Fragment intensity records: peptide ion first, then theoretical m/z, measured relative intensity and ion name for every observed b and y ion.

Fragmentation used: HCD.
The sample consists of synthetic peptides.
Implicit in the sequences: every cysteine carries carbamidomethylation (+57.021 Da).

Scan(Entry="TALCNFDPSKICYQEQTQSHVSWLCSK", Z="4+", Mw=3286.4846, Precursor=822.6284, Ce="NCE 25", peaks=[(147.113, 13, "y1"), (173.092, 66, "b2"), (234.145, 6, "y2"), (286.176, 31, "b3"), (394.175, 11, "y3"), (446.207, 14, "b4"), (507.260, 11, "y4"), (508.753, 6, "y8++"), (552.269, 6, "y9++"), (560.250, 5, "b5"), (567.766, 5, "b10++"), (666.822, 15, "y11++"), (680.968, 4, "y16+++"), (693.339, 9, "y5"), (704.323, 11, "b12++"), (707.318, 15, "b6"), (730.851, 11, "y12++"), (761.361, 16, "y18+++"), (780.371, 72, "y6"), (790.372, 32, "y19+++"), (795.372, 38, "y13++"), (859.402, 17, "y14++"), (861.065, 54, "y21+++"), (879.439, 16, "y7"), (910.088, 52, "y22+++"), (940.933, 35, "y15++"), (948.102, 72, "y23+++"), (1001.446, 100, "y24+++"), (1020.949, 31, "y16++"), (1039.141, 51, "y25+++"), (1077.491, 24, "y17++"), (1103.530, 15, "y9"), (1134.525, 8, "b10"), (1141.538, 6, "y18++"), (1231.589, 6, "y10"), (1233.581, 12, "y20++"), (1291.094, 5, "y21++"), (1332.636, 5, "y11")])

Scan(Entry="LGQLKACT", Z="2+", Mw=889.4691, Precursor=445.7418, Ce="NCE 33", peaks=[(120.066, 43, "y1"), (171.113, 54, "b2"), (280.096, 48, "y2"), (299.171, 100, "b3"), (351.133, 13, "y3"), (360.689, 1, "y6++"), (412.255, 6, "b4"), (479.228, 97, "y4"), (540.350, 1, "b5"), (592.312, 60, "y5"), (611.388, 7, "b6"), (720.371, 6, "y6"), (771.418, 2, "b7"), (777.392, 37, "y7")])

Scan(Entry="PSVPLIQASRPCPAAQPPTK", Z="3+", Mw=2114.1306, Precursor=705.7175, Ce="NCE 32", peaks=[(147.113, 3, "y1"), (185.092, 33, "b2"), (248.160, 1, "y2"), (284.160, 13, "b3"), (345.213, 5, "y3"), (381.213, 2, "b4"), (442.266, 61, "y4"), (494.297, 1, "b5"), (570.325, 2, "y5"), (641.362, 2, "y6"), (655.338, 3, "y12++"), (690.856, 7, "y13++"), (754.886, 19, "y14++"), (809.452, 3, "y8"), (811.428, 18, "y15++"), (867.970, 8, "y16++"), (916.496, 100, "y17++"), (966.030, 5, "y18++"), (1009.546, 10, "y19++"), (1066.535, 3, "y10"), (1309.668, 1, "y12"), (1380.705, 1, "y13")])

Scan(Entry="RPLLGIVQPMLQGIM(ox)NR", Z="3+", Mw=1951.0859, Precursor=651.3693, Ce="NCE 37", peaks=[(175.119, 11, "y1"), (289.162, 9, "y2"), (325.721, 6, "b6++"), (375.255, 11, "b7++"), (436.197, 6, "y3"), (439.285, 11, "b8++"), (480.329, 3, "b4"), (487.811, 10, "b9++"), (537.351, 39, "b5"), (538.273, 7, "y9++"), (549.281, 4, "y4"), (606.303, 41, "y5"), (650.435, 100, "b6"), (734.361, 29, "y6"), (749.503, 56, "b7"), (847.445, 33, "y7"), (877.562, 78, "b8"), (978.486, 8, "y8"), (1075.539, 26, "y9"), (1105.655, 10, "b10")])

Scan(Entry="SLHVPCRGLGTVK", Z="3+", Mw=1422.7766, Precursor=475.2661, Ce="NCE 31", peaks=[(147.113, 25, "y1"), (201.123, 7, "b2"), (246.181, 5, "y2"), (338.182, 53, "b3"), (404.250, 2, "y4"), (437.251, 16, "b4"), (445.747, 1, "y8++"), (454.232, 1, "b8++"), (494.274, 100, "y9++"), (539.285, 11, "b10++"), (543.808, 57, "y10++"), (574.356, 2, "y6"), (589.809, 13, "b11++"), (612.338, 33, "y11++"), (639.343, 2, "b12++"), (668.880, 1, "y12++"), (890.488, 2, "y8"), (987.540, 34, "y9"), (1077.562, 2, "b10"), (1086.609, 2, "y10"), (1178.610, 1, "b11")])

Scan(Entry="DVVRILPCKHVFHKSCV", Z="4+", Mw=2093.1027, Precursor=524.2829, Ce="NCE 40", peaks=[(118.086, 17, "y1"), (215.103, 17, "b2"), (235.640, 19, "b4++"), (278.117, 19, "y2"), (314.171, 2, "b3"), (365.149, 5, "y3"), (466.897, 4, "y11+++"), (470.272, 100, "b4"), (493.244, 24, "y4"), (507.253, 8, "y8++"), (571.300, 4, "y9++"), (583.356, 57, "b5"), (594.320, 10, "y14+++"), (627.343, 7, "y15+++"), (630.303, 21, "y5"), (651.316, 9, "y10++"), (659.377, 6, "b11++"), (660.366, 7, "y16+++"), (696.440, 18, "b6"), (699.842, 17, "y11++"), (801.440, 4, "b13++"), (876.440, 10, "y7"), (1013.499, 6, "y8"), (1081.619, 3, "b9")])

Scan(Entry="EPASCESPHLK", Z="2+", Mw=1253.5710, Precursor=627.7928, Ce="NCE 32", peaks=[(147.113, 34, "y1"), (260.197, 39, "y2"), (397.256, 32, "y3"), (435.711, 30, "y7++"), (479.227, 42, "y8++"), (494.309, 93, "y4"), (514.745, 23, "y9++"), (563.271, 33, "y10++"), (581.341, 77, "y5"), (710.383, 100, "y6"), (870.414, 91, "y7"), (957.446, 82, "y8"), (1028.483, 70, "y9")])

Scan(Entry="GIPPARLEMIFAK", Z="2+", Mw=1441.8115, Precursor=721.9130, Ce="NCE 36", peaks=[(147.113, 76, "y1"), (171.113, 17, "b2"), (218.150, 59, "y2"), (365.218, 41, "y3"), (588.334, 10, "y10++"), (636.860, 100, "y11++"), (834.483, 12, "b8"), (965.524, 37, "b9"), (1078.608, 48, "y9"), (1175.661, 47, "y10"), (1225.676, 15, "b11"), (1272.713, 50, "y11")])

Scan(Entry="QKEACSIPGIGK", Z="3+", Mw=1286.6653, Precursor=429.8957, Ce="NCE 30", peaks=[(147.113, 4, "y1"), (204.134, 19, "y2"), (236.150, 31, "y5++"), (257.161, 1, "b2"), (317.218, 9, "y3"), (352.655, 2, "b6++"), (374.240, 18, "y4"), (386.203, 8, "b3"), (457.241, 3, "b4"), (471.293, 100, "y5"), (584.377, 2, "y6"), (617.271, 1, "b5"), (671.409, 2, "y7"), (704.303, 8, "b6"), (817.387, 1, "b7")])